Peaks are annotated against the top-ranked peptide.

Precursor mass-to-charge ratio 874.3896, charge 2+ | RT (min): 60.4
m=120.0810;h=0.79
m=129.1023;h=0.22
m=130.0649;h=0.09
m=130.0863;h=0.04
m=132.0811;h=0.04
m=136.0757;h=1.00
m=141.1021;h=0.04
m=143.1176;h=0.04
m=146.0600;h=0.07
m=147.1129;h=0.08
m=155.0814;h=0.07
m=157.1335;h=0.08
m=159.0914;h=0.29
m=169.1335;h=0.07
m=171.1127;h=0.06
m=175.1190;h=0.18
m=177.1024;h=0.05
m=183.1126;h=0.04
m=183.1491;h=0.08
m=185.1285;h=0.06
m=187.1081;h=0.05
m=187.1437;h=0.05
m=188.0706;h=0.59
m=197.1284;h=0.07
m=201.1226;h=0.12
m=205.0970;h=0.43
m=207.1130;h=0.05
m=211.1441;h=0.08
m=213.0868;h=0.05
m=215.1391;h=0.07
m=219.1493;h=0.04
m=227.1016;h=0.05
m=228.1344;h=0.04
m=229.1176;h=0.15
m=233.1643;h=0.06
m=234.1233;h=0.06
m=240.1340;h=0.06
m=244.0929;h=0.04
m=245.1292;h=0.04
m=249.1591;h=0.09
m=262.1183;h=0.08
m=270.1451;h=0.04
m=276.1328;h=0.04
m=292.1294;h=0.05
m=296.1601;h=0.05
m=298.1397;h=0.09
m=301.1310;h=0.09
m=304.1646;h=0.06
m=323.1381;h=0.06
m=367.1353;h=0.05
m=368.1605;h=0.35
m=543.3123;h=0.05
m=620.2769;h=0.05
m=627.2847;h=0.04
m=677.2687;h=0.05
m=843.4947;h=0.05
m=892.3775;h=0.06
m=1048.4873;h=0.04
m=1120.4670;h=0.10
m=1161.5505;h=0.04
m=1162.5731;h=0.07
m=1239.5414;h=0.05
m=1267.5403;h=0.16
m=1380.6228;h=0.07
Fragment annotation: 120.0810 imm. F, 136.0757 imm. Y, 159.0914 imm. W, 201.1226 a2, 205.0970 y1, 229.1176 b2, 276.1328 internal FQ, 292.1294 internal QY, 298.1397 b3-H2O, 301.1310 internal YH, 367.1353 internal HND, 368.1605 y2, 1120.4670 b9, 1239.5414 a10, 1267.5403 b10, 1380.6228 b11
Rank 1: IDSFQYHNDFIYW
Estimated confidence: 0.80
Neutral mass: 1746.765 Da

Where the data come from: Origin (species): Mus musculus. Conditions of this sample: material: kidney mitochondrial membranes; genotype: wild type; health: healthy; time: age 4-5 weeks. Peptides were produced with trypsin as the protease. Acquired on Q Exactive HF with HCD.